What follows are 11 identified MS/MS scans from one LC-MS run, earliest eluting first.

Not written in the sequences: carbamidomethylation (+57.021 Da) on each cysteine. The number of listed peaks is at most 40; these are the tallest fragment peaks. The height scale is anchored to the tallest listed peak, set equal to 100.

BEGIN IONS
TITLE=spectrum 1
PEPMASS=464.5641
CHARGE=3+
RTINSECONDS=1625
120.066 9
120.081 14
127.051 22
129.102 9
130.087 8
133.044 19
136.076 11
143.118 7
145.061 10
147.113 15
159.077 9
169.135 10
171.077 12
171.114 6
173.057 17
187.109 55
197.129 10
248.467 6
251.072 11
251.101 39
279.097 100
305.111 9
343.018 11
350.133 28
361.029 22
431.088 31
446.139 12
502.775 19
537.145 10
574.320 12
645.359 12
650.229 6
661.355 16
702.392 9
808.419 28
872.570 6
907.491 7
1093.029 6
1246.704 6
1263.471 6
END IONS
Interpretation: GDAGSPVFSPDSKK
P(correct): 99%
Other candidates: none close
Molecular formula: C60H94N16O22
Theoretical neutral mass: 1390.6729 Da
Precursor neutral mass: 1390.670 Da
Assigned peaks: 147.113 (y1); 574.320 (y5); 661.355 (y6); 808.419 (y7); 907.491 (y8); 502.775 (y9++); 173.057 (b2); 129.102 (y1-H2O); 130.087 (y1-NH3); 145.061 (a2); 120.081 (imm. F)

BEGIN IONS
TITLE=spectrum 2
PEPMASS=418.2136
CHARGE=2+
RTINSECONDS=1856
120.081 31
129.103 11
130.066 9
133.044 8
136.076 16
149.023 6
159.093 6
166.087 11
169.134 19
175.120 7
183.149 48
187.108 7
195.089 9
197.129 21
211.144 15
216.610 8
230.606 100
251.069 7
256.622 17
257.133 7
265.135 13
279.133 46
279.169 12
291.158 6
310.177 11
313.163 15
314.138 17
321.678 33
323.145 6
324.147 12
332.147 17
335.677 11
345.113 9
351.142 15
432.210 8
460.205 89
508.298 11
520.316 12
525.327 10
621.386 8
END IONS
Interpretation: HGHQPLF
P(correct): 85%
Other candidates: none close
Molecular formula: C39H54N12O9
Theoretical neutral mass: 834.4137 Da
Precursor neutral mass: 834.413 Da
Assigned peaks: 166.087 (y1); 279.169 (y2); 195.089 (b2); 332.147 (b3); 460.205 (b4); 230.606 (b4++); 279.133 (b5++); 335.677 (b6++); 314.138 (b3-H2O); 432.210 (a4); 183.149 (internal PL-CO); 211.144 (internal PL); 323.145 (internal GHQ); 120.081 (imm. F)

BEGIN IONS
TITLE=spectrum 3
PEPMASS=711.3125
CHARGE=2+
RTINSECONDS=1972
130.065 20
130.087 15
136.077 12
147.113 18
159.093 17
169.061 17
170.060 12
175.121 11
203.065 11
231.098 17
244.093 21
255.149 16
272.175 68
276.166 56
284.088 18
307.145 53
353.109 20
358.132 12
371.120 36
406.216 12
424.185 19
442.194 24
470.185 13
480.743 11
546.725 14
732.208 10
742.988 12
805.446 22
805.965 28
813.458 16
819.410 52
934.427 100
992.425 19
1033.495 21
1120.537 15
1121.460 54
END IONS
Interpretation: EGDSVDGQDLVCK
P(correct): 99%
Other candidates: none close
Molecular formula: C56H92N16O25S
Theoretical neutral mass: 1420.6140 Da
Precursor neutral mass: 1420.610 Da
Assigned peaks: 147.113 (y1); 307.145 (y2); 406.216 (y3); 819.410 (y7); 934.427 (y8); 1033.495 (y9); 1120.537 (y10); 130.087 (y1-NH3); 169.061 (b2-H2O); 284.088 (b3-H2O); 371.120 (b4-H2O); 470.185 (b5-H2O); 244.093 (internal QD)

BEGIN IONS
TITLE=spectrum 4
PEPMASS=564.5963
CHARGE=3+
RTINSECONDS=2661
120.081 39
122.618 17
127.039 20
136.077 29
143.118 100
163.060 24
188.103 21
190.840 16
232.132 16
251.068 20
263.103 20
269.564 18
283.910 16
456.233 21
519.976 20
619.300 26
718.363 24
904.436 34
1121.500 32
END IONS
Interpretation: GINTWDTADVYSHGR
P(correct): 90%
Other candidates: none close
Molecular formula: C73H106N22O25
Theoretical neutral mass: 1690.7699 Da
Precursor neutral mass: 1690.767 Da
Assigned peaks: 456.233 (y4); 619.300 (y5); 718.363 (y6); 904.436 (y8); 143.118 (a2); 136.077 (imm. Y)

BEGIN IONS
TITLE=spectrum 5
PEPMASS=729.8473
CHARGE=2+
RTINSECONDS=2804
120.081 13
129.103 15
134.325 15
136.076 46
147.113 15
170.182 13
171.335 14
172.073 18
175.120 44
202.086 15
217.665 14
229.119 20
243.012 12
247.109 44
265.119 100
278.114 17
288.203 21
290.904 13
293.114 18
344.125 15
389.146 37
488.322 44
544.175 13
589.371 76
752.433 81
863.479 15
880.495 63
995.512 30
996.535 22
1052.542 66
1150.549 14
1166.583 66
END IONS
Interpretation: EYNGDQYTSIIR
P(correct): 99%
Other candidates: none close
Molecular formula: C63H95N17O23
Theoretical neutral mass: 1457.6787 Da
Precursor neutral mass: 1457.680 Da
Assigned peaks: 175.120 (y1); 288.203 (y2); 488.322 (y4); 589.371 (y5); 752.433 (y6); 880.495 (y7); 995.512 (y8); 1052.542 (y9); 1166.583 (y10); 293.114 (b2); 389.146 (b3-H2O); 265.119 (a2); 172.073 (internal NG); 278.114 (internal YN); 136.076 (imm. Y)

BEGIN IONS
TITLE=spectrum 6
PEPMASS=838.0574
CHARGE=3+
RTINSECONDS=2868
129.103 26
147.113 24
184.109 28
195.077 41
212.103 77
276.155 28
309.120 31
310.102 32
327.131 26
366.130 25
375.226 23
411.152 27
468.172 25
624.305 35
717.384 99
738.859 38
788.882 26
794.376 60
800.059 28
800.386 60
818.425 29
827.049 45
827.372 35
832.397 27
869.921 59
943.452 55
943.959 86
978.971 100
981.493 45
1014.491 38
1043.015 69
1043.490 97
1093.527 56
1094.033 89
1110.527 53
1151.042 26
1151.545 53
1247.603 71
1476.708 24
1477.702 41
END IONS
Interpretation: NPDTGAAFYVTQHEYTPSGTVEK
P(correct): 99%
Other candidates: none close
Molecular formula: C111H162N28O39
Theoretical neutral mass: 2511.1554 Da
Precursor neutral mass: 2511.150 Da
Assigned peaks: 147.113 (y1); 276.155 (y2); 375.226 (y3); 717.384 (y7); 818.425 (y8); 981.493 (y9); 1110.527 (y10); 1247.603 (y11); 624.305 (y11++); 1476.708 (y13); 738.859 (y13++); 869.921 (y15++); 943.452 (y16++); 978.971 (y17++); 1014.491 (y18++); 1043.015 (y19++); 1093.527 (y20++); 1151.042 (y21++); 212.103 (b2); 327.131 (b3); 129.103 (y1-H2O); 195.077 (b2-NH3); 309.120 (b3-H2O); 310.102 (b3-NH3); 411.152 (b4-NH3); 468.172 (b5-NH3); 184.109 (a2); 832.397 (precursor-NH3+++); 943.959 (y16++ 13C); 1094.033 (y20++ 13C); 1151.545 (y21++ 13C); 1477.702 (y13 13C)

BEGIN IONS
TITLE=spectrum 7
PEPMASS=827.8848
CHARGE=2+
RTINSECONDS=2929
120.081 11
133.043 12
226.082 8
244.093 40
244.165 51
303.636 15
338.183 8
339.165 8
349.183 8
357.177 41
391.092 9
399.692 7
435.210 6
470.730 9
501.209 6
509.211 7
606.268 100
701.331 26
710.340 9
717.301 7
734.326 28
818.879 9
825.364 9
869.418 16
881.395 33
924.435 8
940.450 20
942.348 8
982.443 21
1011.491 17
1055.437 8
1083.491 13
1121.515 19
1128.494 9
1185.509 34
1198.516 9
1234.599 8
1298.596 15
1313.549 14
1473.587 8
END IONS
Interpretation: QDILGGM(ox)VDSYTDPK
P(correct): 99%
Other candidates: none close
Molecular formula: C70H111N17O27S
Theoretical neutral mass: 1653.7556 Da
Precursor neutral mass: 1653.755 Da
Assigned peaks: 244.165 (y2); 710.340 (y6); 825.364 (y7); 924.435 (y8); 1128.494 (y10); 1185.509 (y11); 1298.596 (y12); 244.093 (b2); 357.177 (b3); 1121.515 (y11-CH4SO); 1234.599 (y12-CH4SO); 226.082 (b2-H2O); 339.165 (b3-H2O); 818.879 (precursor-H2O++)

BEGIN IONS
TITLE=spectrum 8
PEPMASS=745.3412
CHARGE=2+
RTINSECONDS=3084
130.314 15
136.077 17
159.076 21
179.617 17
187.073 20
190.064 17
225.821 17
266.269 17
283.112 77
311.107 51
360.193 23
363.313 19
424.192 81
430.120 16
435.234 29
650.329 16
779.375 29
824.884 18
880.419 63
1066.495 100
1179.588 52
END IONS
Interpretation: M(ox)YIWTESQPYR
P(correct): 99%
Other candidates: none close
Molecular formula: C68H96N16O20S
Theoretical neutral mass: 1488.6708 Da
Precursor neutral mass: 1488.668 Da
Assigned peaks: 435.234 (y3); 650.329 (y5); 779.375 (y6); 880.419 (y7); 1066.495 (y8); 1179.588 (y9); 311.107 (b2); 424.192 (b3); 360.193 (b3-CH4SO); 283.112 (a2); 136.077 (imm. Y)

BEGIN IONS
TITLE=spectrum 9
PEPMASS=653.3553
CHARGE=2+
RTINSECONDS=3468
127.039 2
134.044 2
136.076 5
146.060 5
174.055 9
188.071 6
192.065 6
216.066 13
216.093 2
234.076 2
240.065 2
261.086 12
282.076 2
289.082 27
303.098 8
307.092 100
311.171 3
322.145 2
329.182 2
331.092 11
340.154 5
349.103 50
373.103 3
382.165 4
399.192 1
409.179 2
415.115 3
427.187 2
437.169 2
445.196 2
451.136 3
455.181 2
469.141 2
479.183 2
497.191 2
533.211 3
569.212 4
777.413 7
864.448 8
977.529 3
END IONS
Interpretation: LSQLSPDGFTLK
P(correct): 90%
Other candidates: none close
Molecular formula: C59H96N14O19
Theoretical neutral mass: 1304.6976 Da
Precursor neutral mass: 1304.696 Da
Assigned peaks: 777.413 (y7); 864.448 (y8); 977.529 (y9); 329.182 (b3); 311.171 (b3-H2O)

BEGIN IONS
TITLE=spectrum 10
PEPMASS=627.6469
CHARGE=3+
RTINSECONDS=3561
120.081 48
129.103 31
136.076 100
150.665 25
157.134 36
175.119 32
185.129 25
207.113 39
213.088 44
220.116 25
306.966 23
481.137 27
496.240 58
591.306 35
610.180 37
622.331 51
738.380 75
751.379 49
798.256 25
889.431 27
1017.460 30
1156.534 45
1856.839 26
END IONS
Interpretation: KYPNWEAQLEAYNVR
P(correct): 90%
Other candidates: none close
Molecular formula: C86H125N23O25
Theoretical neutral mass: 1879.9217 Da
Precursor neutral mass: 1879.919 Da
Assigned peaks: 175.119 (y1); 622.331 (y5); 751.379 (y6); 889.431 (b7); 1017.460 (b8); 136.076 (imm. Y)

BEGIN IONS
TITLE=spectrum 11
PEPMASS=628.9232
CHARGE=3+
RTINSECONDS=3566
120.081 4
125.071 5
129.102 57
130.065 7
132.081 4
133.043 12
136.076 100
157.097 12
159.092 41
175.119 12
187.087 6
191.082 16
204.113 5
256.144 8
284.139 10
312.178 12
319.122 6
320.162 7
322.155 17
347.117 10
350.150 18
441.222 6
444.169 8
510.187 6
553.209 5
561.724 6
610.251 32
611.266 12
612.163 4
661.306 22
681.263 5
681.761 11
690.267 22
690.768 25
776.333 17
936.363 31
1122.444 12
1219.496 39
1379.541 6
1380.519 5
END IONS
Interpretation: GVYWCPWCDGYEHR
P(correct): 99%
Other candidates: none close
Molecular formula: C85H109N23O23S2
Theoretical neutral mass: 1883.7508 Da
Precursor neutral mass: 1883.748 Da
Assigned peaks: 175.119 (y1); 312.178 (y2); 441.222 (y3); 661.306 (y5); 776.333 (y6); 936.363 (y7); 1122.444 (y8); 561.724 (y8++); 1219.496 (y9); 610.251 (y9++); 690.267 (y10++); 157.097 (b2); 320.162 (b3); 322.155 (y5-H2O++); 553.209 (y8-NH3++); 681.263 (y10-H2O++); 681.761 (y10-NH3++); 129.102 (a2); 256.144 (internal PW-CO); 284.139 (internal PW); 319.122 (internal WC-CO); 347.117 (internal WC); 350.150 (internal YW); 444.169 (internal WCP); 133.043 (imm. C(cam)); 136.076 (imm. Y); 159.092 (imm. W); 690.768 (y10++ 13C)

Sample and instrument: The study's record names Lathyrus oleraceus and Aspergillus oryzae RIB40. Aqueous extracts of colonized peas; SDC lysis, TCEP/CAA reduction-alkylation, Lys-C/trypsin digestion, C18 cleanup; nanoLC C18 85 min gradient, Orbitrap Exploris 480 DDA HCD, technical triplicates. enzyme=trypsin. Instrument: Orbitrap Exploris 480.